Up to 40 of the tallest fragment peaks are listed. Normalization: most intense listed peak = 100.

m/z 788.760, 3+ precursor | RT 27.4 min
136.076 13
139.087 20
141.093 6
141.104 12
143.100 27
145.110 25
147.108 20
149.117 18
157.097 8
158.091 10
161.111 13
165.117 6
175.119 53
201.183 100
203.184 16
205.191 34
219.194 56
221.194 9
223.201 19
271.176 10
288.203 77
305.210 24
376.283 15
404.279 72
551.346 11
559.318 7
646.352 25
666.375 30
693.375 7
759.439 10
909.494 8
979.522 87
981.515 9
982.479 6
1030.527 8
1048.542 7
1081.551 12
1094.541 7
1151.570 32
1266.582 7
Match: [+304.2054]-VFDK[+304.2054]DGN[+0.9840]GYISAAELR [99%]
PTMs: an iTRAQ 8-plex tag on the N-terminus, an iTRAQ 8-plex tag on K4 and deamidation on N7
Molecular formula: C91[13C]14H166N26[15N]2O33
Matched intensity: 54%
Backbone bonds with an ion: 12 of 15
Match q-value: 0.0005
From protein: Calmodulin 1 (A0A3Q1G802)
Position in protein: 92-107
Organism: Acanthochromis polyacanthus
Observed mass: 2363.258 Da
Order not fixed by the main ion series: G8-Y9, A12-E14
Peak identities:
136.076 13 imm. Y
139.087 20 none
141.093 6 none
141.104 12 none
143.100 27 none
145.110 25 none
147.108 20 none
149.117 18 none
157.097 8 none
158.091 10 y1-NH3
161.111 13 none
165.117 6 none
175.119 53 y1
201.183 100 none
203.184 16 none
205.191 34 none
219.194 56 none
221.194 9 none
223.201 19 none
271.176 10 y2-NH3
288.203 77 y2
305.210 24 whole tag
376.283 15 a1
404.279 72 b1
551.346 11 b2
559.318 7 y5
646.352 25 y6
666.375 30 b3
693.375 7 b7(2+)
759.439 10 y7
909.494 8 none
979.522 87 y9
981.515 9 none
982.479 6 none
1030.527 8 b14-NH3(2+)
1048.542 7 none
1081.551 12 none
1094.541 7 y10
1151.570 32 y11
1266.582 7 y12

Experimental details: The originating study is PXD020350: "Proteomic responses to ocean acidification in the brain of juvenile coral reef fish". Biological source: Acanthochromis polyacanthus. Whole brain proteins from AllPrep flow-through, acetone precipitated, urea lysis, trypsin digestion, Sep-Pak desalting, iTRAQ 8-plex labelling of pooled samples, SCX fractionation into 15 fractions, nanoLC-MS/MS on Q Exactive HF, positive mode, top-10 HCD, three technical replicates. Recorded for this sample: material: whole brain; time: juvenile, 5 weeks old; extract: protein, tryptic peptides, SCX fractionated; mixed channels: control and elevated CO2 (short-term, long-term, inter-generational) for sensitive and tolerant parental phenotypes. Digestion enzyme: trypsin. MS/MS acquired on Q Exactive HF.